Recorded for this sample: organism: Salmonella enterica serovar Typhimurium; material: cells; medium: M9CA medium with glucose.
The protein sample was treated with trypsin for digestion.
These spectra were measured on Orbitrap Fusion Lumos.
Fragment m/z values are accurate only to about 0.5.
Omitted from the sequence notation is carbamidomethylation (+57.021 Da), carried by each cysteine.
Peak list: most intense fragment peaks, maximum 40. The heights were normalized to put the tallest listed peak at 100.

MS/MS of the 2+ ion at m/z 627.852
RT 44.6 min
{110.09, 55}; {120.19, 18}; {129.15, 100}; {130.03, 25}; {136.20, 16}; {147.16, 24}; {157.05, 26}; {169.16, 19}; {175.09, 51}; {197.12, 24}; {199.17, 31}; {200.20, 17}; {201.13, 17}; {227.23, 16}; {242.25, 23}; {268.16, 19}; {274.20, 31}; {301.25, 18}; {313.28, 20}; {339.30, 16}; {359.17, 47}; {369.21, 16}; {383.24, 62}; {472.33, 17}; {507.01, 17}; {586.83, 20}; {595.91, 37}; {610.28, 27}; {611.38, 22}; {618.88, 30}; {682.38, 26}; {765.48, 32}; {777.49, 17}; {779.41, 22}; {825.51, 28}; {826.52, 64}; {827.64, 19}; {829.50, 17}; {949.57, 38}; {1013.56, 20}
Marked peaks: 110.09 [H immonium], 157.05 [y1-H2O+], 175.09 [y1+], 242.25 [b2+], 313.28 [b3+], 383.24 [y3+], 611.38 [y5+], 618.88 [prec-H2O++], 682.38 [y6+], 829.50 [y7+], 1013.56 [y9+]
Candidates, best first:
1. KLALM(+15.99)ALDHAR (confident)
Modified residues: oxidation on M5; Elemental formula: C54H95N17O15S; Calculated mass: 1253.6914 Da; Cleavages seen: 7 of 10